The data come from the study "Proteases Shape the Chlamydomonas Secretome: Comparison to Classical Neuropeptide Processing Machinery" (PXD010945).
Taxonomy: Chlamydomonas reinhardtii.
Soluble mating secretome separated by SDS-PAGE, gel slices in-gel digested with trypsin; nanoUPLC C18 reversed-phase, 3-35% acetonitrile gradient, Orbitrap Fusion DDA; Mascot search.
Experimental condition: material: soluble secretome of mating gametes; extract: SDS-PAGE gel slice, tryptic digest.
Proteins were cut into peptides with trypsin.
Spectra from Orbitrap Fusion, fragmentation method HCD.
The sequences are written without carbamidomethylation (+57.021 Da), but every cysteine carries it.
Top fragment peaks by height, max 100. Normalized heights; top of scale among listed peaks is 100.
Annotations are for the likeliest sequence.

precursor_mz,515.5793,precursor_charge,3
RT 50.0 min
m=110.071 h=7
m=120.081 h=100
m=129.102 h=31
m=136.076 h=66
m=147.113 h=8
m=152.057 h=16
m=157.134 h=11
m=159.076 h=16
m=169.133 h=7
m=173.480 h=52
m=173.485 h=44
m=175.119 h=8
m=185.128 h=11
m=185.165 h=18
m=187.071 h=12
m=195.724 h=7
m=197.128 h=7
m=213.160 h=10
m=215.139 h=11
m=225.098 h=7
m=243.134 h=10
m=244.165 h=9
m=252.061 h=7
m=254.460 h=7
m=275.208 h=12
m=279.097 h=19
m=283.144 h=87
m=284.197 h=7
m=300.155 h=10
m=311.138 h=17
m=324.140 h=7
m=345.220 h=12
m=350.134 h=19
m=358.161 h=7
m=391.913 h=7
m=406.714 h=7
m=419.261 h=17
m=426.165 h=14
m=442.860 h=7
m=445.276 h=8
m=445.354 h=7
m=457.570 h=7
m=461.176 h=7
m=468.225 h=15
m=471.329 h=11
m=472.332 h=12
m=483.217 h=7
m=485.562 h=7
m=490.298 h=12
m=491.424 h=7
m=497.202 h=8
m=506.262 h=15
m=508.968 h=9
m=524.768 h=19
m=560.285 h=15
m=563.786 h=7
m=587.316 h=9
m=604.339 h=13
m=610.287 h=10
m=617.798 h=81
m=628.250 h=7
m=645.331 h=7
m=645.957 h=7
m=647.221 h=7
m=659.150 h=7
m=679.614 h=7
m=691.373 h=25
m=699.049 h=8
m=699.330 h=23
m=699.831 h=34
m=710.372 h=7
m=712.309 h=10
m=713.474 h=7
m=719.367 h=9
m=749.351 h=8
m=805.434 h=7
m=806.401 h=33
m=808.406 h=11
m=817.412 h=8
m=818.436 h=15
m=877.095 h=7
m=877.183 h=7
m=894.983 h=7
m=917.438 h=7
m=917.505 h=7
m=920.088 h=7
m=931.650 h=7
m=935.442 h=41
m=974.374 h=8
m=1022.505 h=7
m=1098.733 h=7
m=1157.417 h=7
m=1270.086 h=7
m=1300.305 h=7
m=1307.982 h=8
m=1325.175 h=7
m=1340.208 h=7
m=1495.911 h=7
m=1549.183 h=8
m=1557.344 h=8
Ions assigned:
mz,ion
147.113,y1 +K
275.208,y2 +K
419.261,y4 +SG
490.298,y5 +A
604.339,y6 +N
691.373,y7 +S
806.401,y8 +D
935.442,y9 +E
468.225,y9 2+
524.768,y10 2+ +L
560.285,y11 2+ +A
617.798,y12 2+ +D
699.330,y13 2+ +Y
311.138,b2 +FY
426.165,b3 +D
497.202,b4 +A
610.287,b5 +L
129.102,y1-H2O
587.316,y6-NH3
917.438,y9-H2O
283.144,a2
157.134,int AL-CO
159.076,int AS
185.128,int AL
187.071,int DA
215.139,int LE-CO
243.134,int LE
279.097,int YD
300.155,int DAL
350.134,int YDA
358.161,int LED
120.081,immonium F
136.076,immonium Y
699.831,y13 2+ 13C
Matches:
1) FYDALEDSNASGKK, confident, 99%
PTMs: none
Elemental formula: C67H101N17O25
Calculated monoisotopic mass: 1543.7155 Da
Precursor error: +0.4 ppm
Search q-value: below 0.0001
Species: Chlamydomonas reinhardtii
Observed mass: 1543.716 Da
Order not shown by the fragments: S11-G12